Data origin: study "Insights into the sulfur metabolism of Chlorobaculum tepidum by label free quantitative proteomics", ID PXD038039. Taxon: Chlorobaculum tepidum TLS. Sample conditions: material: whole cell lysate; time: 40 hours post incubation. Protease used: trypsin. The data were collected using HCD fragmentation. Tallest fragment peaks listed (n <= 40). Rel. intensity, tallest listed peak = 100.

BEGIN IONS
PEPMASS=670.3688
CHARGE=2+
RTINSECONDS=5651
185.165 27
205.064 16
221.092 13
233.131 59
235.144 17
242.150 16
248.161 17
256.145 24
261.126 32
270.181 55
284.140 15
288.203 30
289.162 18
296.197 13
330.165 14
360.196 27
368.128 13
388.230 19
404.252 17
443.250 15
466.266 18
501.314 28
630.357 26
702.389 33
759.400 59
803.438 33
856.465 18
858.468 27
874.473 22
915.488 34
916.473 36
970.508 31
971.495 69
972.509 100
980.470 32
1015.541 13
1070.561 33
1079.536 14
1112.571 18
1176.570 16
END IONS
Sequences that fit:
1) GVLVN[Ammonia-loss]ATSNNVIR (75%)
Measured neutral mass: 1338.723 Da
Marked peaks:
b3: 270.181
y2: 288.203
b5: 466.266
y4: 501.314
y6: 702.389
y7: 803.438
y8-H2O: 856.465
y8: 874.473
y9: 971.495
y10: 1070.561